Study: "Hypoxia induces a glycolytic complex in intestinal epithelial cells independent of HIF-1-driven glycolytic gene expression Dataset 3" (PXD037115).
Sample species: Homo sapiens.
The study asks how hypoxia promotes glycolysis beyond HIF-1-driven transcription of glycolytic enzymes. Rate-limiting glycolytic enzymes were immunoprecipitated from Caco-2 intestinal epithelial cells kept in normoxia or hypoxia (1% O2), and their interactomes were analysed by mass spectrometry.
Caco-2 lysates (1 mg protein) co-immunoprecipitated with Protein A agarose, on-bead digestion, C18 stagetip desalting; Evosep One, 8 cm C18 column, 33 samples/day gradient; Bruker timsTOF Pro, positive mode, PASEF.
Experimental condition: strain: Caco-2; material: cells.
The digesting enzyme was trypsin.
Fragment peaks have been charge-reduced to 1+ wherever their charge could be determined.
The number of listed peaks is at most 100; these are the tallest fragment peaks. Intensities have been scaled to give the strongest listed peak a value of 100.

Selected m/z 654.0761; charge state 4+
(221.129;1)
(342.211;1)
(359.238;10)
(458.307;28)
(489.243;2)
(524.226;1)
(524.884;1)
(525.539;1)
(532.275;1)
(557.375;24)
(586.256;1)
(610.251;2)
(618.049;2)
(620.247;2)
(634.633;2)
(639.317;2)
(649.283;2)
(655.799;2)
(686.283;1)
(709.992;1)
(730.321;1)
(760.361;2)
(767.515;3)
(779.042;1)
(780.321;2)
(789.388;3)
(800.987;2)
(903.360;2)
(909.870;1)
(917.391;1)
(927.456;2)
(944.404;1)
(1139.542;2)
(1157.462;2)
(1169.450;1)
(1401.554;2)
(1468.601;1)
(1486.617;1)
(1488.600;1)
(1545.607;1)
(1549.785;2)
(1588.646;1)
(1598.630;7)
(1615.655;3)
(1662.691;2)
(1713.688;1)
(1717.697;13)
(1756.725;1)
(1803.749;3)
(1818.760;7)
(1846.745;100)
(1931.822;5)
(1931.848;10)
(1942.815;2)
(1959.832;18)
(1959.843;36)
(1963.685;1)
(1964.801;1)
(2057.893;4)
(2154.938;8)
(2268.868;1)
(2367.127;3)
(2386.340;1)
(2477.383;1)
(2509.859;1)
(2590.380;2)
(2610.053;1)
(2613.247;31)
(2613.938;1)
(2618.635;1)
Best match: TFSHELSDFGLESTAGEIPVVAIR plus a potassium ion in place of a proton (+37.956 Da), site not determined - low
Ions assigned: 1846.745 b17; 2613.247 prec; 458.307 y4; 557.375 y5; 1959.832 b18; 1717.697 b16; 359.238 y3; 1818.760 a17; 1931.822 a18; 767.515 y7; 1139.542 y21++; 1549.785 y15; 1401.554 b12; 342.211 y3-NH3; 221.129 a2; 1488.600 b13; 917.391 b8